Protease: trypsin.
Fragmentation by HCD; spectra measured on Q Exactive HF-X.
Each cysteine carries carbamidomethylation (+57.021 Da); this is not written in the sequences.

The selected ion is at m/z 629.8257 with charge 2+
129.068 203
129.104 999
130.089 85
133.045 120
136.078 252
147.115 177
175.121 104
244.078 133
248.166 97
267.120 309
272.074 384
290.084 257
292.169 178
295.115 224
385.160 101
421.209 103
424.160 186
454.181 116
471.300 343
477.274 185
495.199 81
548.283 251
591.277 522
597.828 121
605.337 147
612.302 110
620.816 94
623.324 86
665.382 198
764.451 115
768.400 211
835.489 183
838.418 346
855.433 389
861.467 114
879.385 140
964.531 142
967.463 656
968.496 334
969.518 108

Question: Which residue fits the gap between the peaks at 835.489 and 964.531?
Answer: That is a gap of 129.042, so it matches glutamate (E) (residue mass 129.043).

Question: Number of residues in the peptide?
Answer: Residues: 11.

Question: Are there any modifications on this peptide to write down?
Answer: Yes. On the peptide: oxidation on M1.

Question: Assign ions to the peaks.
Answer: 129.10 = y1-H2O, 130.09 = y1-NH3, 147.12 = y1, 267.12 = a2, 295.12 = b2, 424.16 = b3, 471.30 = y4, 495.20 = b4, 597.83 = precursor-CH4SO^2+, 620.82 = precursor-H2O^2+, 665.38 = y6, 764.45 = y7, 835.49 = y8, 964.53 = y9

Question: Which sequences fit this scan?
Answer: M(ox)FEAVGHPVQK
ID confidence: confident
Likely co-fragmented peptide: ECLSYQTQTK, charge 2, m/z 629.30; its peaks: 248.17 = y2, 290.08 = b2, 477.27 = y4, 605.34 = y5, 768.40 = y6, 855.43 = y7